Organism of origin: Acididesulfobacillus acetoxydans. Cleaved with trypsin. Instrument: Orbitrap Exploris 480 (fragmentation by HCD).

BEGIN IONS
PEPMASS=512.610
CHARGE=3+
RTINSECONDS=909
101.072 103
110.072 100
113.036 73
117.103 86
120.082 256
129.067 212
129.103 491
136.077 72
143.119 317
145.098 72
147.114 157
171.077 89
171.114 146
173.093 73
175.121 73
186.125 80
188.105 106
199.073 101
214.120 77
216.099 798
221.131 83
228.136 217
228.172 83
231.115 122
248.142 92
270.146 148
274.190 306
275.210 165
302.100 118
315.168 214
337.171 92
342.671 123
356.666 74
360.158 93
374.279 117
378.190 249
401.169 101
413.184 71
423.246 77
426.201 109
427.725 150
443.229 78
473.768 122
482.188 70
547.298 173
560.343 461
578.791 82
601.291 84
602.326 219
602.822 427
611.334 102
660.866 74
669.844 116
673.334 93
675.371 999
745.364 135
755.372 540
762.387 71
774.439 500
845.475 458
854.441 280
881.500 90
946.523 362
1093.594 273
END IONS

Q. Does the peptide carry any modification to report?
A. None.

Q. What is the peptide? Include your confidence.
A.
1) TNVQFTAVDGEVKK: 99%

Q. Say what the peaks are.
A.
ion	m/z
y6	675.37
b2	216.10
y7	774.44
y1-18	129.10
y5	560.34
y8	845.48
y11-17^2	602.82
y9	946.52
int(AV-28)	143.12
y10	1093.59
imm(F)	120.08
y11-18^2	602.33
int(VQ)	228.14
b3	315.17
y10^2	547.30
y2	275.21
y1	147.11
int(AV)	171.11
b7-17	745.36
y9^2	473.77
int(DGE)	302.10
y3	374.28
b4-17	426.20
a2	188.11
imm(Q)	101.07
y11^2	611.33
b2-17	199.07
int(VDGE)	401.17
b6-18	673.33
int(VK)	228.17
int(NV-28)	186.13
b4	443.23
y8^2	423.25
int(NV)	214.12
y12^2	660.87
int(TA)	173.09
int(TA-28)	145.10
b7	762.39